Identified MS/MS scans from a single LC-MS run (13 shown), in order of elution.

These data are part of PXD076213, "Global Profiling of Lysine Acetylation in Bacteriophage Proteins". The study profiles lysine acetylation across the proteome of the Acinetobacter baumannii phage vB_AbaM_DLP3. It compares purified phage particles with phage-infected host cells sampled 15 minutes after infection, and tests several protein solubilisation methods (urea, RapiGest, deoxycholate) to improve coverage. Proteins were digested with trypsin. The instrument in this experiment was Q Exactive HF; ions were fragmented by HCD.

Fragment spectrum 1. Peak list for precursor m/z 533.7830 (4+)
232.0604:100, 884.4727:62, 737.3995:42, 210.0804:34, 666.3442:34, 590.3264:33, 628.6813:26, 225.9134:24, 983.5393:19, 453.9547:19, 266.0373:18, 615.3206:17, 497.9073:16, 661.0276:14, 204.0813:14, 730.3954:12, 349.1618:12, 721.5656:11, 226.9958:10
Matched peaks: 204.08 a2+; 349.16 internal PGGH; 590.33 y5+; 615.32 b17+++; 666.34 y12++; 730.40 y13++; 737.40 y6+; 884.47 y7+; 983.54 y8+
Peptide: AC(cam)QTLVKPGGHVFFSTINR
Assignment confidence: highly likely, 90%
Close rivals: none close
PTMs: carbamidomethylation on C2; Intensity explained: 47%; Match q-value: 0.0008

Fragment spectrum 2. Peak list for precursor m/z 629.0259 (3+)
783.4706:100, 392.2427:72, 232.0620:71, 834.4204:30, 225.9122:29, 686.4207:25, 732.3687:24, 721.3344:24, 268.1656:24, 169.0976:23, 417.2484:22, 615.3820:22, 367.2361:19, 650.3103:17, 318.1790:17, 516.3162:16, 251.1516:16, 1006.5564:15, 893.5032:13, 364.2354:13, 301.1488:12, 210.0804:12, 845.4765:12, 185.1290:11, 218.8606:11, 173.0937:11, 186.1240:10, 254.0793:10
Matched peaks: 169.10 internal PA; 185.13 b2+; 186.12 y2-H2O+; 268.17 internal VPA; 301.15 y3-NH3+; 318.18 y3+; 367.24 internal VPAV; 392.24 y8++; 417.25 y4+; 516.32 y5+; 615.38 y6+; 686.42 y7+; 732.37 b6+; 783.47 y8+
Peptide: LAQQYQLTGVPAVVVNGK
Assignment confidence: highly likely, 90%
Close rivals: none close
PTMs: none; Intensity explained: 58%; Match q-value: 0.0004

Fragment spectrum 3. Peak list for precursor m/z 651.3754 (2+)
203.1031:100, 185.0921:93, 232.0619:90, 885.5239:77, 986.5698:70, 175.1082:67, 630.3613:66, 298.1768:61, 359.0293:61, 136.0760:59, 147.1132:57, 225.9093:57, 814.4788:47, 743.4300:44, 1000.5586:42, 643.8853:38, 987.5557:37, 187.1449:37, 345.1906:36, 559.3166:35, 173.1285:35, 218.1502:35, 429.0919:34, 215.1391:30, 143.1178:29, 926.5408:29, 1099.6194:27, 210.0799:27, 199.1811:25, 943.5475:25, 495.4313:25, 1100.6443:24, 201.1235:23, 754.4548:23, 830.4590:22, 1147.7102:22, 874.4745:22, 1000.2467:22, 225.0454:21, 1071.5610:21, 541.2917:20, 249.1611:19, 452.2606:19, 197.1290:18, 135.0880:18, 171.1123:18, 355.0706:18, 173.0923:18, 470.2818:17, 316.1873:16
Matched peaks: 470.28 y4-H2O+; 541.29 b4-H2O+; 559.32 b4+; 630.36 y6+; 743.43 b6+; 814.48 b7+; 874.47 y8+; 987.56 y9+
Peptide: KWLMLAAEALR
Assignment confidence: highly likely, 90%
Close rivals: none close
PTMs: none; Intensity explained: 15%; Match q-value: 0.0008

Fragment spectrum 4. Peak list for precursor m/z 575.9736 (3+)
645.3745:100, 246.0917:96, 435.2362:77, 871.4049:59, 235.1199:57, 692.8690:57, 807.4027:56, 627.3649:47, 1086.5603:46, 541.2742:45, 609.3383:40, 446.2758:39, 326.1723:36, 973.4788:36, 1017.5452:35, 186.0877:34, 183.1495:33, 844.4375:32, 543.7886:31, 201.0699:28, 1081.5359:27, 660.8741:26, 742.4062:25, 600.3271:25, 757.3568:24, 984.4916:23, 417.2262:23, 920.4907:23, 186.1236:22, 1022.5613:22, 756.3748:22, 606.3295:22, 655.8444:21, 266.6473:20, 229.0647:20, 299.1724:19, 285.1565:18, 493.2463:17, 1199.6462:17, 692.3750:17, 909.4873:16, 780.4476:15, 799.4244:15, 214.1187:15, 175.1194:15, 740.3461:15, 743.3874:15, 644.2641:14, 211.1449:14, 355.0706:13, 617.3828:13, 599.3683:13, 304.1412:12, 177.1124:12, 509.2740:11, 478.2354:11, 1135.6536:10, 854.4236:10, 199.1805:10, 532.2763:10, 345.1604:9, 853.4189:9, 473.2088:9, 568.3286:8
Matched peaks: 175.12 y1+; 186.12 y3-H2O++; 235.12 b2+; 266.65 b5++; 304.14 b3-H2O+; 326.17 internal PLD; 417.23 b4-H2O+; 435.24 b4+; 446.28 y4+; 473.21 internal PLDM(ox); 509.27 y9-CH4SO++; 541.27 y9++; 609.34 y5+; 617.38 a6+; 627.36 b6-H2O+; 645.37 b6+; 692.38 y6-CH4SO+; 756.37 y6+; 807.40 y7-CH4SO+; 871.40 y7+; 920.49 y8-CH4SO+; 984.49 y8+; 1017.55 y9-CH4SO+; 1081.54 y9+
Peptide: HPSIPLPLDM(ox)YGTLR
Assignment confidence: almost certain, 99%
Close rivals: none close
PTMs: oxidation on M10; Intensity explained: 48%; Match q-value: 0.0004
Probably mixed in: MNVGQILETHLGM(ox)AAK (3+), giving 246.09 b2+; 345.16 b3+; 493.25 y5+; 606.33 y6+; 743.39 y7+; 844.44 y8+; 973.48 y9+; 1086.56 y10+; 1199.65 y11+

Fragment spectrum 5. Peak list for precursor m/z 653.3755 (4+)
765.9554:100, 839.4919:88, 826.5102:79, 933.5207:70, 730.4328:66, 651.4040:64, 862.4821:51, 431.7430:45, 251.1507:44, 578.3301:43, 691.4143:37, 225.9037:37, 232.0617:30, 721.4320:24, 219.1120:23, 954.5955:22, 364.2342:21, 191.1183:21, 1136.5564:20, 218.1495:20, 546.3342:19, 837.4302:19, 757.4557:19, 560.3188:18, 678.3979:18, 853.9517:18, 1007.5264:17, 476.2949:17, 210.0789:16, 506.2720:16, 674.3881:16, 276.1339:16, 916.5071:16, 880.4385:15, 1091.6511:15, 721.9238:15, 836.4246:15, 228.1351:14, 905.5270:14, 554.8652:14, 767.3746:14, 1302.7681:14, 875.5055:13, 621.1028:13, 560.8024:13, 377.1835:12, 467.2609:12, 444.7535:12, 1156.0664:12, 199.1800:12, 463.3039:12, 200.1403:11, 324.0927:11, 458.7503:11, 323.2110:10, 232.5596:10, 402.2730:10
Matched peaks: 191.12 internal AF-CO; 200.14 y2-H2O+; 218.15 y2+; 219.11 internal AF; 228.14 internal LN; 251.15 b2+; 276.13 internal GAF; 364.23 b3+; 377.18 internal FAGT; 402.27 y4+; 431.74 b8++; 458.75 b9-NH3++; 463.30 b4+; 467.26 b9++; 546.33 y10++; 560.32 b5-H2O+; 578.33 b5+; 651.40 y12++; 678.40 y20+++; 691.41 b6+; 721.43 y14-H2O++; 721.92 y14-NH3++; 730.43 y14++; 765.96 y15++; 826.51 y8+; 839.49 y16++; 862.48 b8+; 905.53 a9+; 933.52 b9+; 954.60 y9+; 1091.65 y10+
Peptide: LHLVDLNGAFAGTPIHKPVVEAIAK
Assignment confidence: almost certain, 99%
Close rivals: none close
PTMs: none; Intensity explained: 71%; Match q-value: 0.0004

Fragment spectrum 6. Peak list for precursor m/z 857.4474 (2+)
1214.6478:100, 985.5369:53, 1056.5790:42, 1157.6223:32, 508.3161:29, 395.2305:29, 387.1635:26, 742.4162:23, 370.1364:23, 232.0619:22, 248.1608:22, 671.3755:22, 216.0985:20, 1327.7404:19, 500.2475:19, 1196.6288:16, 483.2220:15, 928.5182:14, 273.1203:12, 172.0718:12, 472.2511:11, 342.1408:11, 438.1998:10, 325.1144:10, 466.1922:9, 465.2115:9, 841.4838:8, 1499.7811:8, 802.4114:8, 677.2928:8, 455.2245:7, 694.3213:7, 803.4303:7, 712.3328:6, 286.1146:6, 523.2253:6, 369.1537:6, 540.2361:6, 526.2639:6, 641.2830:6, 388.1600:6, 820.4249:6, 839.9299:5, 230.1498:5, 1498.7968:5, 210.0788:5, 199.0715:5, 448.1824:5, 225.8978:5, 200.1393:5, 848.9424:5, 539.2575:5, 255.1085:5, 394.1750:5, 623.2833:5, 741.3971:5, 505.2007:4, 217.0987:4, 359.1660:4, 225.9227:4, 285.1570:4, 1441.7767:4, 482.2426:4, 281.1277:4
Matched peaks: 172.07 internal NG; 199.07 b2-NH3+; 216.10 b2+; 230.15 y2-H2O+; 248.16 y2+; 255.11 b3-H2O+; 273.12 b3+; 285.16 internal GNL; 286.11 internal NGN; 359.17 a4+; 369.15 b4-H2O+; 370.14 b4-NH3+; 387.16 b4+; 395.23 y3+; 472.25 a5+; 482.24 b5-H2O+; 483.22 b5-NH3+; 500.25 b5+; 508.32 y4+; 539.26 b6-H2O+; 671.38 y5+; 712.33 b8-NH3+; 742.42 y6+; 841.48 y7+; 928.52 y8+; 985.54 y9+; 1056.58 y10+; 1157.62 y11+; 1196.63 y12-H2O+; 1214.65 y12+; 1327.74 y13+; 1441.78 y14+; 1498.80 y15+
Peptide: TNGNLGTAGSVAYLFTK
Assignment confidence: almost certain, 99%
Close rivals: none close
PTMs: none; Intensity explained: 74%; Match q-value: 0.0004

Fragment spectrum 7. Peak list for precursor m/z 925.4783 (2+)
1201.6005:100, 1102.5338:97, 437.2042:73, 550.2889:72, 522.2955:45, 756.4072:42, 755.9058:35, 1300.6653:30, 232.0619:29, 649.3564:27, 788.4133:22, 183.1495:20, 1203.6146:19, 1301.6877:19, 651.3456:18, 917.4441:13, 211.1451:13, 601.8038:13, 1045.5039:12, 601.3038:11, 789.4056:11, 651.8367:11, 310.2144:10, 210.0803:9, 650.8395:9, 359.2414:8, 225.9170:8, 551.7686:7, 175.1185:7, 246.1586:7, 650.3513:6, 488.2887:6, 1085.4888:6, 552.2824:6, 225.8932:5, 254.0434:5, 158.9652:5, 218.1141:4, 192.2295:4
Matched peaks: 175.12 y1+; 183.15 internal PL-CO; 211.15 internal PL; 246.16 y2+; 310.21 internal PLV; 359.24 y3+; 437.20 b4+; 488.29 y4+; 522.30 a5+; 550.29 b5+; 551.77 y9++; 601.30 y10++; 601.80 y10++ 13C; 649.36 b6+; 650.84 y11++; 651.35 y5+; 755.91 y13++; 756.41 y13++ 13C; 788.41 y6+; 917.44 y7+; 1045.50 y8+; 1085.49 y9-NH3+; 1102.53 y9+; 1201.60 y10+; 1300.67 y11+
Peptide: (pyro)-QLDPLVVGQEHYEIAR
Assignment confidence: almost certain, 99%
Close rivals: none close
PTMs: cyclisation to pyroglutamate on the N-terminus; Intensity explained: 83%; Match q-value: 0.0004

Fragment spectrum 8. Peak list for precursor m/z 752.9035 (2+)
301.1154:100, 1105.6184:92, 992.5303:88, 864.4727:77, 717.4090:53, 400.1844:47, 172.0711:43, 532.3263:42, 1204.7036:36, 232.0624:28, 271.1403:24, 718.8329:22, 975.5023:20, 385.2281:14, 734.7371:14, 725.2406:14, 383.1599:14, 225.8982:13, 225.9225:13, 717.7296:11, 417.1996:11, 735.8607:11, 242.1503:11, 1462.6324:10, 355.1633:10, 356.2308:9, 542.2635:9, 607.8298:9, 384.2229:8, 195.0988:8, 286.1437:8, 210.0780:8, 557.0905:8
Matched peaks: 172.07 b2+; 242.15 internal IQ; 301.12 b3+; 383.16 b4-NH3+; 400.18 b4+; 532.33 y4+; 717.41 y6+; 864.47 y7+; 975.50 y8-NH3+; 992.53 y8+; 1105.62 y9+; 1204.70 y10+
Peptide: NGEVIQFGQPLFR
Assignment confidence: almost certain, 99%
Close rivals: none close
PTMs: none; Intensity explained: 70%; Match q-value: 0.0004

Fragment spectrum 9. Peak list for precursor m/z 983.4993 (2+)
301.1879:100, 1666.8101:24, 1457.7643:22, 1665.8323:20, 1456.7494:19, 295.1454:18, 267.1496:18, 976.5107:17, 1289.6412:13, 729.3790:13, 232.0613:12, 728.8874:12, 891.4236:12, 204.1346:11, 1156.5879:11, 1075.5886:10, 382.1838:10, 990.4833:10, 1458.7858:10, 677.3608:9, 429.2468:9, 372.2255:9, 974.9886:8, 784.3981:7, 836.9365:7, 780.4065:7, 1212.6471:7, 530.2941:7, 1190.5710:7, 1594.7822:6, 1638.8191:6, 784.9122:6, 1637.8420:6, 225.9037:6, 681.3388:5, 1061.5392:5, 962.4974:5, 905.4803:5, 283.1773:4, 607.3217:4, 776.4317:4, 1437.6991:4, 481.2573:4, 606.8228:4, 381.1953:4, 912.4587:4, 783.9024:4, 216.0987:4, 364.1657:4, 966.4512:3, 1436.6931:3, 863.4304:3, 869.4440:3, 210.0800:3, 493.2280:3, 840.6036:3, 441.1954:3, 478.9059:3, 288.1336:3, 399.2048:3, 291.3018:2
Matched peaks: 204.13 y2+; 216.10 internal SQ; 267.15 a2+; 283.18 y3-H2O+; 295.15 b2+; 301.19 y3+; 364.17 b3-H2O+; 372.23 y4+; 429.25 y5+; 481.26 internal PFHV; 530.29 y6+; 606.82 y12++; 607.32 y12++ 13C; 677.36 y7+; 681.34 internal PFHVAE; 728.89 y14++; 776.43 y8+; 783.90 y15-H2O++; 784.40 y15-NH3++; 891.42 b7+; 905.48 y9+; 962.50 a8+; 974.99 p-NH3++; 976.51 y10+; 990.48 b8+; 1061.54 b9+; 1075.59 y11+; 1190.57 b10+; 1212.65 y12+; 1289.64 b11+; 1436.69 b12+; 1437.70 b12+ 13C; 1456.75 y14+; 1457.76 y14+ 13C; 1594.78 b14+; 1665.83 b15+
Peptide: FFSQPFHVAEVFTGAPGK
Assignment confidence: almost certain, 99%
Close rivals: none close
PTMs: none; Intensity explained: 72%; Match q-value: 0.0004

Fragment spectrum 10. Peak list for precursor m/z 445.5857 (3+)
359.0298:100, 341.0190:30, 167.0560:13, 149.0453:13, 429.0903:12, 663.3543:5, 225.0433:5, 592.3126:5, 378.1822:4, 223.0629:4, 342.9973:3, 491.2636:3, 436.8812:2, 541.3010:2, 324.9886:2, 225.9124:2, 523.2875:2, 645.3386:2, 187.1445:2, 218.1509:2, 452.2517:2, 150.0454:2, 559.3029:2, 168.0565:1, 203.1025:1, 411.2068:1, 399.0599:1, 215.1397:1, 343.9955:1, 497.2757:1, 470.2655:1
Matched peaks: 203.10 b2+; 218.15 y2+; 378.18 y3+; 470.27 b5-H2O+; 491.26 y4+; 541.30 b6-H2O+; 559.30 b6+; 592.31 y5+; 645.34 y6-H2O+; 663.35 y6+
Peptide: TTLTAAIATIC(cam)AK
Assignment confidence: highly likely, 90%
Close rivals: none close
PTMs: carbamidomethylation on C11; Intensity explained: 12%; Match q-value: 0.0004

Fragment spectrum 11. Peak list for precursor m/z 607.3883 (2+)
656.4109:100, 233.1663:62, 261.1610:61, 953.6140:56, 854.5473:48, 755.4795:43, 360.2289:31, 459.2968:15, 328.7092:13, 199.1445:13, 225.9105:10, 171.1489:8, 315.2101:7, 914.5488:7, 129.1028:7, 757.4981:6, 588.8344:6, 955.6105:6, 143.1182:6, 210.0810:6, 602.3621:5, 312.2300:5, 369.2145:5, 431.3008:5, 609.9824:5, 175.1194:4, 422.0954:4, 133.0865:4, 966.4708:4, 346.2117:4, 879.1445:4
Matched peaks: 171.15 internal VV-CO; 175.12 y1+; 199.14 internal VV; 233.17 a2+; 261.16 b2+; 312.23 internal IVV; 328.71 y6++; 360.23 b3+; 369.21 internal PSIA; 431.30 a4+; 459.30 b4+; 656.41 y6+; 755.48 y7+; 854.55 y8+; 953.61 y9+
Peptide: FIVVVPSIAIR
Assignment confidence: almost certain, 99%
Close rivals: none close
PTMs: none; Intensity explained: 84%; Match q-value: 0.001

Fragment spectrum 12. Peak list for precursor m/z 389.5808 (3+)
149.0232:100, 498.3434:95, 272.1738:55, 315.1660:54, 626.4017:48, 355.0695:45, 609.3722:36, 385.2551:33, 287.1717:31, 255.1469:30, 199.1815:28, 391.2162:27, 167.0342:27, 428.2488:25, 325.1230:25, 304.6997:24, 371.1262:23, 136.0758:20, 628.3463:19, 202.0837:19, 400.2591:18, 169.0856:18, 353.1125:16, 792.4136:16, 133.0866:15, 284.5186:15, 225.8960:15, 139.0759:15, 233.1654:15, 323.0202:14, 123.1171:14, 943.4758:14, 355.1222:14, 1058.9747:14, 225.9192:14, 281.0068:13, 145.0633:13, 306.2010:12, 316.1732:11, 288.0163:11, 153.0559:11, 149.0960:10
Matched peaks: 145.06 b2+; 202.08 b3+; 255.15 y2-NH3+; 272.17 y2+; 287.17 a4+; 315.17 b4+; 385.26 y3+; 400.26 a5+; 428.25 b5+; 498.34 y4+; 609.37 y5-NH3+; 626.40 y5+
Peptide: SGGLLIQLLPR
Assignment confidence: almost certain, 99%
Close rivals: none close
PTMs: none; Intensity explained: 43%; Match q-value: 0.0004

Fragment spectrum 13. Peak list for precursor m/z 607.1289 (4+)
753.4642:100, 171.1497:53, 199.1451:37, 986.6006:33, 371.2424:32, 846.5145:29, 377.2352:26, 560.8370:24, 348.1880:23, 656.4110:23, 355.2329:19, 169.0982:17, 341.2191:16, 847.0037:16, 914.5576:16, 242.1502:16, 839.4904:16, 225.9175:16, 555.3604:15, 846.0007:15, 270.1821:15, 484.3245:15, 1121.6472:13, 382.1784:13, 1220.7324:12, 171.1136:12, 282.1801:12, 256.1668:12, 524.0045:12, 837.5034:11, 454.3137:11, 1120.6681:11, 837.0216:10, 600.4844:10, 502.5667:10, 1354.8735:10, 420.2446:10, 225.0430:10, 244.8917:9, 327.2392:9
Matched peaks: 169.10 internal PA; 171.11 internal VA; 171.15 a2+; 199.15 b2+; 242.15 internal IQ; 256.17 internal AAL; 270.18 b3+; 282.18 internal ALP; 341.22 b4+; 355.23 internal LIQ; 371.24 y3+; 377.24 y7++; 484.32 y4+; 555.36 y5+; 656.41 y6+; 753.46 y7+; 837.02 b16++; 837.50 y15-NH3++; 986.60 y18++
Peptide: VVAALPAIPLHHLIQVPTAIPVR
Assignment confidence: highly likely, 90%
Close rivals: none close
PTMs: none; Intensity explained: 62%; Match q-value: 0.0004